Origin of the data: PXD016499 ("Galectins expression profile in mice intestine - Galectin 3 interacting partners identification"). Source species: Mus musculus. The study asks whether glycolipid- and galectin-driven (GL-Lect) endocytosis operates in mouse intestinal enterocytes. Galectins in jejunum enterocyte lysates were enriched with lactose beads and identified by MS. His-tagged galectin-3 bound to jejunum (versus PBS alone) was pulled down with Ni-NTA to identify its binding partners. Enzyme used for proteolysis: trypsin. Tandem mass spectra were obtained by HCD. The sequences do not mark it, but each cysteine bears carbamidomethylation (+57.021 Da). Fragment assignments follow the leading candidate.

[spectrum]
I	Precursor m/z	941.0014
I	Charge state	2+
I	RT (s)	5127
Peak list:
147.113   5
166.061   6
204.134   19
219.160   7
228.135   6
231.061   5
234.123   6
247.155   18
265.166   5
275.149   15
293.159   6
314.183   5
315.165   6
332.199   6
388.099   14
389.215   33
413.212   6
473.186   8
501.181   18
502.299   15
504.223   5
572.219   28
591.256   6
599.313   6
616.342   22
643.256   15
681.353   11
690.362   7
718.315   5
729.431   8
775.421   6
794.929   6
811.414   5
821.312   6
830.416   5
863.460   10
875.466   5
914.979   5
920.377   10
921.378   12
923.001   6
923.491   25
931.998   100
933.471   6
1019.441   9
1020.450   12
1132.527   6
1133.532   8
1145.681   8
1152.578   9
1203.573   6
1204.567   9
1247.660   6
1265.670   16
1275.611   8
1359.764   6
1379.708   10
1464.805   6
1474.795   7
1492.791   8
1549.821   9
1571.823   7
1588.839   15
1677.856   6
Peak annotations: 147.113 is y_1+ +K | 204.134 is y_2+ +G | 332.199 is y_3+ +Q | 389.215 is y_4+ +G | 502.299 is y_5+ +L | 616.342 is y_6+ +N | 729.431 is y_7+ +I | 1145.681 is y_10+ +RFL | 1359.764 is y_12+ +VD | 1474.795 is y_13+ +D | 1588.839 is y_14+ +N | 794.929 is y_14++ | 863.460 is y_15++ +H | 293.159 is b_2+ +(ac)-IH | 1152.578 is b_9+ | 1265.670 is b_10+ +I | 1379.708 is b_11+ +N | 690.362 is b_11++ | 1492.791 is b_12+ +L | 1549.821 is b_13+ +G | 775.421 is b_13++ | 1677.856 is b_14+ +Q | 314.183 is y_3-H2O+ | 315.165 is y_3-NH3+ | 599.313 is y_6-NH3+ | 1571.823 is y_14-NH3+ | 275.149 is b_2-H2O+ | 504.223 is b_4-H2O+ | 718.315 is b_6-H2O+ | 1247.660 is b_10-H2O+ | 681.353 is b_11-H2O++ | 265.166 is a_2+ | 1464.805 is a_12+ | 931.998 is prec-H2O++ | 228.135 is internal-IN | 413.212 is internal-NLGQ
Sequence: (ac)-IHNDVDRFLINLGQGK [favoured]
Precursor neutral mass: 1879.988 Da